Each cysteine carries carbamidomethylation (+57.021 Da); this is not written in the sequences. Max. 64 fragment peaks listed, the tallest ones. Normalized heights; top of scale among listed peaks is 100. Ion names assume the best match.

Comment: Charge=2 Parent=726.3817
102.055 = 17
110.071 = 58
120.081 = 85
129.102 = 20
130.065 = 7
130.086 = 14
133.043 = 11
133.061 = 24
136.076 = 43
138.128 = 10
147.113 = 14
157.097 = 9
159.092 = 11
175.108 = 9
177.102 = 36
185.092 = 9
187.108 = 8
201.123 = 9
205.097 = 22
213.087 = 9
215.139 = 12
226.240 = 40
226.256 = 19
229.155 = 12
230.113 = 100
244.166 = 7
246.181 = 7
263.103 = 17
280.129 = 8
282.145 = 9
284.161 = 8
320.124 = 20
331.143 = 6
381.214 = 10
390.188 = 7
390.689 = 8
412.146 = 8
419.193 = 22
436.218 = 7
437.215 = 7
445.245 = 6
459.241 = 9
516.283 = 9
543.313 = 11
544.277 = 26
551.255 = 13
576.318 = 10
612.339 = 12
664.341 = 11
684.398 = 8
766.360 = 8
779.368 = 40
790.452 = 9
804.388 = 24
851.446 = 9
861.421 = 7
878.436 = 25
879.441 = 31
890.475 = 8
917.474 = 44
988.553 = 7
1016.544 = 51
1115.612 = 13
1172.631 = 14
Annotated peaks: immonium F (120.081) | immonium C(cam) (133.043) | y1 (133.061) | y2-17 (263.103) | y2 (280.129) | y3-17 (320.124) | y4-17 (419.193) | y4 (436.218) | b8(2+) (459.241) | b5 (543.313) | b7 (804.388) | b8 (917.474) | a9 (988.553) | b9 (1016.544) | b10 (1115.612) | b11 (1172.631)
Interpretation: KDVSLTCLVVGFN (confidence 99%)
PTMs: only the fixed ones; Monoisotopic mass: 1450.7490 Da; Error: -0.1 ppm; Intensity explained: 32%; Neutral mass: 1450.749 Da; Specificity: one end was not made by the enzyme

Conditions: Organism(s): Homo sapiens. Proteolysis was carried out with trypsin. The peptide ions were fragmented by HCD; the mass spectrometer was Orbitrap Exploris 480.